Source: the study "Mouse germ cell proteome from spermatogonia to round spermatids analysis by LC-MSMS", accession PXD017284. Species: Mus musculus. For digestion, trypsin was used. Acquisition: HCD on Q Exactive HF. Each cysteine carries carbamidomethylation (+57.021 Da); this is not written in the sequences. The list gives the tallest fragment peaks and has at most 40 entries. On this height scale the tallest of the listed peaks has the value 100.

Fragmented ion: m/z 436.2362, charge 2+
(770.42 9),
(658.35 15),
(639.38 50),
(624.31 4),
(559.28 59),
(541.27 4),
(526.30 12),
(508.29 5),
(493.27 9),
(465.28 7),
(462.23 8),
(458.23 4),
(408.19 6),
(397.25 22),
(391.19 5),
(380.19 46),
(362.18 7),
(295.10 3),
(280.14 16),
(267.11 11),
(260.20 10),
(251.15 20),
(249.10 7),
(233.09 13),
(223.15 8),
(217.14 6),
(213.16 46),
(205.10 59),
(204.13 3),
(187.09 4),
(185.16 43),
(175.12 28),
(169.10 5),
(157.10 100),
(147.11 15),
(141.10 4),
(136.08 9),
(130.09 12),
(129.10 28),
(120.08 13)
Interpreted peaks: 147.11 y1; 260.20 y2; 397.25 y3; 526.30 y4; 639.38 y5; 770.42 y6; 233.09 b2; 129.10 y1-H2O; 130.09 y1-NH3; 508.29 y4-H2O; 205.10 a2; 362.18 internal LEH-H2O; 380.19 internal LEH; 493.27 internal LEHL
Candidate: TMLEHLK
Conf.: near certain
Alternative assignments: none
Modified residues: none
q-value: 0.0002
Source protein: Zinc finger protein 687 (Znf687, Q9D2D7)
Location: 872-878
Measured neutral mass: 870.458 Da
Order taken from the database: none
Likely also present: VLVPATDR, charge 2, m/z 435.75; its peaks: 175.12 y1; 213.16 b2; 391.19 y3; 462.23 y4; 559.28 y5; 658.35 y6